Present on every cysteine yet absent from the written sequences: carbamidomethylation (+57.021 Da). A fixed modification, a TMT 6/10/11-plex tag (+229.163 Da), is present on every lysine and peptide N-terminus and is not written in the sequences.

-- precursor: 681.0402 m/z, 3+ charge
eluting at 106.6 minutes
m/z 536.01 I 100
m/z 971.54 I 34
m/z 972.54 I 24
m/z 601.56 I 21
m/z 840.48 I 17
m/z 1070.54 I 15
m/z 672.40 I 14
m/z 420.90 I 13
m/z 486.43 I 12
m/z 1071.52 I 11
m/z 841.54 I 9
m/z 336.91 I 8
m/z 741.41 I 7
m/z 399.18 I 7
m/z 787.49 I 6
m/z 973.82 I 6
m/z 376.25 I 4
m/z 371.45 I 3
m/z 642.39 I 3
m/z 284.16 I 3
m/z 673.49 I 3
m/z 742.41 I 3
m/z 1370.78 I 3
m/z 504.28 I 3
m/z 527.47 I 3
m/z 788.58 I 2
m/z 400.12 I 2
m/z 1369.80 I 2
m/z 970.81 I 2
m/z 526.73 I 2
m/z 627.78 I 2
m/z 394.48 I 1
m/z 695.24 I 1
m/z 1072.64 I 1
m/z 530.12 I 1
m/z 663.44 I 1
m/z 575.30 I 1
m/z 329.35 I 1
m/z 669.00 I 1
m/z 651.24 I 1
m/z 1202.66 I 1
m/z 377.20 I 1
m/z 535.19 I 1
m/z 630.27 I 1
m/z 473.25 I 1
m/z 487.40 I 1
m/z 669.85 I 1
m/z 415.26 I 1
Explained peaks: 336.91 (y4(2+)); 371.45 (b5(2+)); 376.25 (y1); 377.20 (y1+i); 420.90 (b6(2+)); 486.43 (b7(2+)); 504.28 (y2); 536.01 (y8(2+)); 601.56 (y9(2+)); 642.39 (b4); 672.40 (y4); 673.49 (y4+i); 741.41 (b5); 742.41 (b5+i); 787.49 (y5); 788.58 (y5+i); 840.48 (b6); 841.54 (b6+i); 971.54 (b7); 972.54 (b7+i); 1070.54 (y8); 1071.52 (y8+i)
Sequence: VPTDVVMPGEDPAQK (high, 99%)
Formula: C84[13C]8H151N19[15N]2O28S
Precursor mass error: +1.0 ppm
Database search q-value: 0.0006
Source protein: Drug/Metabolite Transporter (PAPYR_8935, A0ABQ8UD29)
Residues: 359-373
Organism: Paratrimastix pyriformis
Precursor neutral mass: 2040.099 Da
Order not fixed by the main ion series: V1-D4, P8-E10, P12-A13

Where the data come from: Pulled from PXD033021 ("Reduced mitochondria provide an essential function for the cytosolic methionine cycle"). The sample was obtained from Paratrimastix pyriformis. Recorded for this sample: material: cells; tmt channels: differential centrifugation subcellular fractions (LOPIT). Enzyme: trypsin. These are CID spectra acquired on Orbitrap Fusion. Fragment masses are of low resolution, good to about 0.5 m/z.